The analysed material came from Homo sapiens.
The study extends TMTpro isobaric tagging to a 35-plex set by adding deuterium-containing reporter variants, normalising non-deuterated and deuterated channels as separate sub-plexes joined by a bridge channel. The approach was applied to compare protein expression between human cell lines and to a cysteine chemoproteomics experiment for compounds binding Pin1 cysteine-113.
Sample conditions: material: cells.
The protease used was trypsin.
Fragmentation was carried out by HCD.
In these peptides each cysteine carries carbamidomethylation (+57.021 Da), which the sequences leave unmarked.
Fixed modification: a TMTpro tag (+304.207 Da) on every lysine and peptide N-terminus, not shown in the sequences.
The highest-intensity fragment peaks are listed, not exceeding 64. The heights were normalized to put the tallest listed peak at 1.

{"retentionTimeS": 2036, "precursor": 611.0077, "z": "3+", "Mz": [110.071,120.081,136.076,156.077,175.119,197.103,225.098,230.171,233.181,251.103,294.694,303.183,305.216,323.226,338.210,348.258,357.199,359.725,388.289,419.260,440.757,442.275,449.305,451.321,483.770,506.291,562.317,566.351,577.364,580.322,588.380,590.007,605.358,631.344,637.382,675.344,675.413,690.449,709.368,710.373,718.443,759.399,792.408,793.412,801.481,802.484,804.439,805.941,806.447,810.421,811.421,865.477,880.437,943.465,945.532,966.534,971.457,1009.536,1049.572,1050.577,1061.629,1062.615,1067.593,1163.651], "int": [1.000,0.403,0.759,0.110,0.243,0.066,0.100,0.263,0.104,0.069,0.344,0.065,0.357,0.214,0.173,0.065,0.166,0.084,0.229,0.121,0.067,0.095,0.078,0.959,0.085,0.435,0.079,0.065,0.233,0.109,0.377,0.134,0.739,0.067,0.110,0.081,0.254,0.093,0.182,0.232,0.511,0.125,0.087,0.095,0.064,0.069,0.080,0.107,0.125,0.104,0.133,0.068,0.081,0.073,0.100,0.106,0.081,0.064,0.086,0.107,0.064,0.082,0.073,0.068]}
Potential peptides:
1. NSVLM(+15.99)SGFSHK: confident
Mods: oxidation on M5
Elemental formula: C68[13C]14H133N17[15N]4O23S
Theoretical neutral mass: 1829.9955 Da
Precursor error: +3.1 ppm
Share of listed intensity explained: 57%
Bonds covered: 9 of 10
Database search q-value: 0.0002
From protein: AMP deaminase 2 (AMPD2, Q01433)
Residues: 746-756
Protein's organism: Homo sapiens
Observed mass: 1830.001 Da
Order not shown by the fragments: S6-G7
Interpreted peaks: 110.071: imm H, 451.321: y1, 605.358: b3, 718.443: b4, 506.291: b2, 120.081: imm F, 588.380: y2, 305.216: tag ion, 294.694: y2++, 675.413: y3, 577.364: a3, 338.210: y3++, 419.260: b1, 1050.577: y7-CH4SO 13C, 966.534: y6, 945.532: b7-CH4SO, 225.098: internal SH, 690.449: a4, 1049.572: y7-CH4SO, 483.770: y6++, 865.477: b5, 197.103: internal SH-CO, 1009.536: b7, 801.481: b5-CH4SO